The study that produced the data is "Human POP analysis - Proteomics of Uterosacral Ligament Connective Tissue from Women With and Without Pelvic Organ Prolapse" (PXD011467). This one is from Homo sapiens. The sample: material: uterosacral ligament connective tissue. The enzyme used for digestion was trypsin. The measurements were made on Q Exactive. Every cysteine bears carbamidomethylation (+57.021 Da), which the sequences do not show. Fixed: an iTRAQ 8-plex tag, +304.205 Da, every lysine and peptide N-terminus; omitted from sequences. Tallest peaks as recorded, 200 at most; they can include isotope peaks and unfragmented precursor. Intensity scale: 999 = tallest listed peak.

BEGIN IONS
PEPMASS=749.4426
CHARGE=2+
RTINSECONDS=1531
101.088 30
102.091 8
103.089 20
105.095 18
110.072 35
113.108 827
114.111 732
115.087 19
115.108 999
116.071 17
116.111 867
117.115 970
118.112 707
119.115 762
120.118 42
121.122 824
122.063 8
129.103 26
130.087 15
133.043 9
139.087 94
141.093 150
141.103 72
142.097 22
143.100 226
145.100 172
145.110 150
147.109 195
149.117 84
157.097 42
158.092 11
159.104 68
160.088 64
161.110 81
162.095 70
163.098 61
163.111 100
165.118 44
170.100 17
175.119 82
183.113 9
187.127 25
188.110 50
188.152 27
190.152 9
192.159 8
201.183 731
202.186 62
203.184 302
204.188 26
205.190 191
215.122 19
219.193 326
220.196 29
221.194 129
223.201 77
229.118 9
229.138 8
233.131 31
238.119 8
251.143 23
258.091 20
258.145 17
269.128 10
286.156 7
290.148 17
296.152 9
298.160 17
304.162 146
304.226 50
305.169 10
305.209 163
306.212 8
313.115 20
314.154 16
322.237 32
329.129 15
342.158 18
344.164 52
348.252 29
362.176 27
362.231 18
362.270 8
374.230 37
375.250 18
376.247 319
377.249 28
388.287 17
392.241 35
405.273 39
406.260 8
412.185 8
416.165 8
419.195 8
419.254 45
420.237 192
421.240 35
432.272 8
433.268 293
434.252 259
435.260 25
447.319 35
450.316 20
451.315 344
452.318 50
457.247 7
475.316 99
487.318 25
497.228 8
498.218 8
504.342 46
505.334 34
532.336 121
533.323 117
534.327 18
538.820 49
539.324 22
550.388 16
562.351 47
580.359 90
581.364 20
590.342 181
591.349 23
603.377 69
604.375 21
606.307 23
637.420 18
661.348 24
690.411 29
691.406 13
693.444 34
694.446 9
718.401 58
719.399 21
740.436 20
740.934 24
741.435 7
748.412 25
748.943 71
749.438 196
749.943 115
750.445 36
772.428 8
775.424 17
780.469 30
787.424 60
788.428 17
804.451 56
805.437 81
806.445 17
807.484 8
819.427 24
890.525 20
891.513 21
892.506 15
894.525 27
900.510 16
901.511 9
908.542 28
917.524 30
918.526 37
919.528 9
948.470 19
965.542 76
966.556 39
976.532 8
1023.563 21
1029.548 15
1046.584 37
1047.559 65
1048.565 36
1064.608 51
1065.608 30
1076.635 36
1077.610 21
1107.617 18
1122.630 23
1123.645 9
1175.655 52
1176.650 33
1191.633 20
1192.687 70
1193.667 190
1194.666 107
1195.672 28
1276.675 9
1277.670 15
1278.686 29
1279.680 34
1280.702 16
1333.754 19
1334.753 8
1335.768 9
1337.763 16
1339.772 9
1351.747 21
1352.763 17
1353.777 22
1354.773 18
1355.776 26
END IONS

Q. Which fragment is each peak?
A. 451.315 = y1 +K | 580.359 = y2 +E | 693.444 = y3 +I | 780.469 = y4 +S | 908.542 = y5 +Q | 1023.563 = y6 +D | 1122.630 = y7 +V | 376.247 = b1 +A | 475.316 = b2 +V | 590.342 = b3 +D | 718.401 = b4 +Q | 805.437 = b5 +S | 918.526 = b6 +I | 1047.559 = b7 +E | 890.525 = y5-18 | 891.513 = y5-17 | 787.424 = b5-18 | 900.510 = b6-18 | 1029.548 = b7-18 | 348.252 = a1 | 447.319 = a2 | 562.351 = a3 | 690.411 = a4 | 740.436 = precursor-18^2 | 740.934 = precursor-17^2 | 749.438 = precursor^2 | 113.108 = tag reporter | 114.111 = tag reporter | 115.108 = tag reporter | 116.111 = tag reporter | 117.115 = tag reporter | 118.112 = tag reporter | 119.115 = tag reporter | 120.118 = tag reporter | 121.122 = tag reporter | 377.249 = b1 M+1 | 452.318 = y1 M+1 | 581.364 = y2 M+1 | 591.349 = b3 M+1 | 694.446 = y3 M+1 | 719.399 = b4 M+1 | 741.435 = precursor-17^2 M+1 | 749.943 = precursor^2 M+1 | 750.445 = precursor^2 M+2 | 788.428 = b5-18 M+1 | 806.445 = b5 M+1 | 901.511 = b6-18 M+1 | 919.528 = b6 M+1 | 1048.565 = b7 M+1

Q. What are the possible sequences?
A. AVDQSIEK (99%)

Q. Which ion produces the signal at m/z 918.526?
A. The peak at m/z 918.526 is b6: the first 6 residues (AVDQSI), charge 1+.

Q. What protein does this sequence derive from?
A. Lysosome membrane protein 2 (SCARB2, Q14108), residues 32 to 39.